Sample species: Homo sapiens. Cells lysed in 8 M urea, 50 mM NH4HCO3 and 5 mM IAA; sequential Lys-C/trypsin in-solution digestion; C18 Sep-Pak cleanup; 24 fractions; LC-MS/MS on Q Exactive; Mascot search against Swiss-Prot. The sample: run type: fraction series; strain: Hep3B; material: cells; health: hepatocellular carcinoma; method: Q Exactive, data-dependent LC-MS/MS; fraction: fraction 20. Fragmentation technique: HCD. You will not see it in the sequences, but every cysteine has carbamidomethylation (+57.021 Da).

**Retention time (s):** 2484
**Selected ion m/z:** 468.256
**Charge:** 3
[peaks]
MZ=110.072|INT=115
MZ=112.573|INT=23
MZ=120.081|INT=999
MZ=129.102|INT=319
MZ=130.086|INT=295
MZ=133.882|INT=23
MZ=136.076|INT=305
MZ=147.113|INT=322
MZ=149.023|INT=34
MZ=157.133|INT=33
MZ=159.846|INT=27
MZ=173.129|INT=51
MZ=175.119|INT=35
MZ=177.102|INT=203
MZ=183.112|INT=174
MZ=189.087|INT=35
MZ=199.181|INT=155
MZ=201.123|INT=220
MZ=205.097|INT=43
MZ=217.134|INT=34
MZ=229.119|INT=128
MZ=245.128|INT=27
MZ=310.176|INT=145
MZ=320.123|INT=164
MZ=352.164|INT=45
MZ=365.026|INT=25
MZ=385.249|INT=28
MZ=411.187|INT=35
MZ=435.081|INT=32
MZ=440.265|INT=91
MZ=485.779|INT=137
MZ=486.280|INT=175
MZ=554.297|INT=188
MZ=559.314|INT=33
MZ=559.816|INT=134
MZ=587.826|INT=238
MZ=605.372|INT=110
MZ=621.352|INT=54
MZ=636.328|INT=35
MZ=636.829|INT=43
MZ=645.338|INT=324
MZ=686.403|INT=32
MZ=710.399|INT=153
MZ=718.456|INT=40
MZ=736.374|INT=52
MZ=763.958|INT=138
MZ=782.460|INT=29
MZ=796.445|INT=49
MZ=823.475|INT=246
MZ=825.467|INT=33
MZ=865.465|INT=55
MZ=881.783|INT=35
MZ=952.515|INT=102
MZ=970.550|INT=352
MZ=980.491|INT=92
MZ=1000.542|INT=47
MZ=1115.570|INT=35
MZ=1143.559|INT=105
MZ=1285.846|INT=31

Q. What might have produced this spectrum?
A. LDGFFIRPFYK, secure

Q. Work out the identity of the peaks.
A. 120.081 imm. F, 129.102 y1-H2O, 130.086 y1-NH3, 136.076 imm. Y, 147.113 y1, 177.102 GF-CO internal, 201.123 a2, 205.097 GF internal, 217.134 PF-CO internal, 229.119 b2, 245.128 PF internal, 310.176 y2, 320.123 DGF internal, 352.164 GFF internal, 485.779 y7^2, 554.297 y4, 559.314 y8^2, 587.826 y9^2, 636.328 y10-H2O^2, 636.829 y10-NH3^2, 645.338 y10^2, 710.399 y5, 823.475 y6, 970.550 y7

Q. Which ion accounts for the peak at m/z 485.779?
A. The ion observed at m/z 485.779 is y7^2. It represents the last 7 residues (FIRPFYK), charge 2+.

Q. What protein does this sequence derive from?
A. E3 ubiquitin-protein ligase NEDD4 (NEDD4, P46934), residues 1071 to 1081 (not unique: other genes encoding it, 1).

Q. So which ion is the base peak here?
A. The ion imm. F accounts for m/z 120.081: the immonium ion of phenylalanine.

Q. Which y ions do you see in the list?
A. y1, y2, y4, y5, y6, y7, y8, y9 and y10.